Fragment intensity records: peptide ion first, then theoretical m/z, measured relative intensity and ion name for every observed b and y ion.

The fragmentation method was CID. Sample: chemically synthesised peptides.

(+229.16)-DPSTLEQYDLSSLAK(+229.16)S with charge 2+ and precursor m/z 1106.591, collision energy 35
345.1971 260 b1
442.2499 30 b2
463.3078 140 y2
525.3057 10 y8++
529.2819 70 b3
534.3448 200 y3
606.8373 10 y9++
630.3297 110 b4
647.4290 90 y4
670.8666 30 y10++
734.4610 220 y5
735.3879 50 y11++
743.4137 180 b5
791.9299 40 y12++
821.4930 380 y6
842.4537 40 y13++
872.4563 410 b6
885.9698 50 y14++
934.5771 999 y7
1000.5148 320 b7
1049.6040 440 y8
1054.0698 859 b15++
1163.5781 120 b8
1212.6674 300 y9
1278.6051 669 b9
1340.7260 270 y10
1391.6892 150 b10
1469.7686 270 y11
1478.7212 110 b11
1565.7533 40 b12
1582.8525 110 y12
1678.8373 40 b13
1683.9003 70 y13
1749.8744 130 b14
1770.9323 20 y14
1867.9850 539 y15

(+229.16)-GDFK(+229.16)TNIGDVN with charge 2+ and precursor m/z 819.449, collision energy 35
402.2186 70 b2
561.3214 50 b6++
617.8635 100 b7++
618.8429 10 y9++
646.3741 40 b8++
703.8876 999 b9++
753.4219 310 b10++
906.5449 10 b4
1121.6355 10 b6
1236.6786 30 y9

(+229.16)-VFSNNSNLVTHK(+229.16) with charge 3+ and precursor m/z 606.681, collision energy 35
257.1710 232 y2++
307.6948 333 y3++
329.2386 87 b1
357.2290 145 y4++
376.2757 724 y1
413.7710 101 y5++
470.7925 101 y6++
476.3070 159 b2
513.3347 840 y2
514.3085 217 y7++
563.3391 87 b3
571.3300 58 y8++
614.3823 999 y3
671.8674 14 y10++
677.3820 130 b4
713.4507 623 y4
721.8831 101 b11++
745.4017 87 y11++
791.4249 130 b5
826.5348 72 y5
878.4570 116 b6
940.5778 29 y6
992.4999 376 b7
1105.5840 217 b8
1204.6523 174 b9
1305.7001 72 b10

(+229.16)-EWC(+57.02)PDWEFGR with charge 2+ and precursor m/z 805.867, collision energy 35
359.2128 120 b1
379.2088 160 y3
508.2514 30 y4
545.2921 140 b2
626.7639 20 y9++
694.3307 999 y5
705.3228 230 b3
906.4105 160 y7
917.4025 869 b5
1066.4410 120 y8
1103.4818 60 b6
1232.5244 160 b7
1252.5204 150 y9
1379.5928 30 b8
1436.6143 40 b9

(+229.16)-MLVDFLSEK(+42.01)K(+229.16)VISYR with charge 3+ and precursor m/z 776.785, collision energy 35
338.1823 30 y2
361.2107 110 b1
425.2143 100 y3
474.2948 240 b2
497.8160 20 y6++
538.2984 90 y4
573.3632 110 b3
637.3668 100 y5
647.3900 90 y8++
667.8650 70 b9++
688.3901 609 b4
690.9061 180 y9++
747.4481 110 y10++
820.9823 999 y11++
835.4586 150 b5
846.4940 320 b10++
878.4958 180 y12++
896.0281 330 b11++
928.0300 80 y13++
948.5426 110 b6
952.5702 290 b12++
984.5720 330 y14++
994.6247 70 y6
996.0862 80 b13++
1035.5746 40 b7
1077.6179 170 b14++
1164.6172 70 b8
1293.7728 30 y8
1334.7228 20 b9
1380.8048 60 y9